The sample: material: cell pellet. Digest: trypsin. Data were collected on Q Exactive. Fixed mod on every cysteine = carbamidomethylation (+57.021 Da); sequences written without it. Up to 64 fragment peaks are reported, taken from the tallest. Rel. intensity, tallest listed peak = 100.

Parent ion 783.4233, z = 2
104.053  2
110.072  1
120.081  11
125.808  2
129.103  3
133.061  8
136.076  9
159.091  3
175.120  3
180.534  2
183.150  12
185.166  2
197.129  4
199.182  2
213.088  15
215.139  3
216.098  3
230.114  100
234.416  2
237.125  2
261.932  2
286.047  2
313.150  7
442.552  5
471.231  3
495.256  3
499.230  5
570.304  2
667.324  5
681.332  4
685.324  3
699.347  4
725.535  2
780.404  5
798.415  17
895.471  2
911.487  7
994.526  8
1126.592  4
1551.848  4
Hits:
#1 VPSGAWSLITNPIPN (99%)
Mods: none
Calculated mass: 1564.8249 Da
Precursor mass error: +4.5 ppm
Bond coverage: 6 of 14
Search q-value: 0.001
Neutral mass: 1564.832 Da
Residues whose order the peaks leave open: V1-P2, S3-S7, I9-N11, P12-I13
Peak labels:
104.053  2 ?
110.072  1 ?
120.081  11 ?
125.808  2 ?
129.103  3 ?
133.061  8 y_1
136.076  9 ?
159.091  3 immonium W
175.120  3 ?
180.534  2 ?
183.150  12 ?
185.166  2 ?
197.129  4 b_2
199.182  2 ?
213.088  15 y_2-17
215.139  3 internal IT
216.098  3 internal TN
230.114  100 y_2
234.416  2 ?
237.125  2 ?
261.932  2 ?
286.047  2 ?
313.150  7 internal TNP
442.552  5 ?
471.231  3 ?
495.256  3 ?
499.230  5 internal PSGAW
570.304  2 ?
667.324  5 b_7-18
681.332  4 ?
685.324  3 b_7
699.347  4 ?
725.535  2 ?
780.404  5 b_8-18
798.415  17 b_8
895.471  2 ?
911.487  7 ?
994.526  8 b_10-18
1126.592  4 b_11
1551.848  4 ?